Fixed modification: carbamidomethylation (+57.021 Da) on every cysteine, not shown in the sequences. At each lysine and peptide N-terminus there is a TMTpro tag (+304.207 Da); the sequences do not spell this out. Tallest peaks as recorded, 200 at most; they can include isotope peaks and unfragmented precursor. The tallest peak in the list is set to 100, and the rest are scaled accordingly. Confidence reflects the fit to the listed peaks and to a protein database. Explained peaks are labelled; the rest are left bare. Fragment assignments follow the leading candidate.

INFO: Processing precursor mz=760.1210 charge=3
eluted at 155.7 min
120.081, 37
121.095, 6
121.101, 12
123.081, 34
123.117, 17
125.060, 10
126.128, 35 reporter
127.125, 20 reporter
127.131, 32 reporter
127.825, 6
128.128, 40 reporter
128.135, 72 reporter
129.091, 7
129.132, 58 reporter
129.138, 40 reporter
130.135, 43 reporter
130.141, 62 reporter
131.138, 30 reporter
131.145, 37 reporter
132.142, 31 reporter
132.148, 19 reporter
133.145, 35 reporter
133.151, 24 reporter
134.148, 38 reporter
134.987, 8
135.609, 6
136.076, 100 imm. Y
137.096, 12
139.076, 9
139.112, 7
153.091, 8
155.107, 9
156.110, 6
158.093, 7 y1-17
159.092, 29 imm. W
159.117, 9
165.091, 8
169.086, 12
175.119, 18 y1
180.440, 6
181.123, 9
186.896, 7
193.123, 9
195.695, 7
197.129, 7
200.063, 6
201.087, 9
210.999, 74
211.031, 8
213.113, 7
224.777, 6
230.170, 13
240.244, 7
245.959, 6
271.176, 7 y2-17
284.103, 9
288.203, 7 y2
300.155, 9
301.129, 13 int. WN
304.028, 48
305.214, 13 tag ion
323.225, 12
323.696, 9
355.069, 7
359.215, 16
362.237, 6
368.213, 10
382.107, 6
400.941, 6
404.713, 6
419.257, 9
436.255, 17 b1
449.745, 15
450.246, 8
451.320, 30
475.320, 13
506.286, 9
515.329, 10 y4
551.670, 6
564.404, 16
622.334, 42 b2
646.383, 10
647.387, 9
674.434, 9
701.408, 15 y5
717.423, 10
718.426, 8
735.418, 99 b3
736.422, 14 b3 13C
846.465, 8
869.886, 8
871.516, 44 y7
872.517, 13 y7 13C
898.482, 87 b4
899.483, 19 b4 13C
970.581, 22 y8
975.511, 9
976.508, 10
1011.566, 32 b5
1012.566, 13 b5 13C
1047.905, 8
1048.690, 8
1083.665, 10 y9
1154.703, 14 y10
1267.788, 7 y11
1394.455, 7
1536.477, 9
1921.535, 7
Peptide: MWLYLLALVGLWNLLR (near certain, 99%)
Chemical formula: C106[13C]7H177N23[15N]2O22S
Monoisotopic mass: 2277.3396 Da
Mass error: +0.7 ppm
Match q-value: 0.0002
Neutral mass: 2277.341 Da

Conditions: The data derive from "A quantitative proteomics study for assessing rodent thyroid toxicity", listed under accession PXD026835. Material from Rattus norvegicus was analysed. Male Wistar rats were fed the direct thyroid toxicant propylthiouracil or the indirect toxicant phenytoin at two doses for 2 or 4 weeks, or 4 weeks plus 2 weeks recovery, with vehicle-diet controls, to study thyroid toxicity by multi-omics. Liver and thyroid proteomes were measured in TMTpro 16-plex mixes, each combining treatment groups, controls and a pooled reference. The runs here are the two fractions of one liver TMT mix. Sample details: strain: Wistar (RjHan:WI), male; material: liver; fraction: 1. Protease: trypsin. The instrument was Q Exactive HF, and the fragmentation method was HCD.